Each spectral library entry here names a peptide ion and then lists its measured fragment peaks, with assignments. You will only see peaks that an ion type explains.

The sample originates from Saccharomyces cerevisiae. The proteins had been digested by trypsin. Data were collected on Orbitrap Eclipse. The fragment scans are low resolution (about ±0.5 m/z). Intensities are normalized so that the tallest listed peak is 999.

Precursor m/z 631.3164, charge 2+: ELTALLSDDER
243.10	129	b2
285.97	55	y2-H2O
304.03	82	y2
397.02	88	b4-H2O
415.09	70	b4
510.19	669	b5-H2O or y9++
534.02	432	y4
621.09	669	y5
622.10	999	precursor-H2O++
734.28	566	y6
735.31	250	y6 iso1
847.36	117	y7
918.40	155	y8
958.42	77	b9
1019.37	123	y9
1069.38	32	b10-H2O
Certainty: almost certain, 99%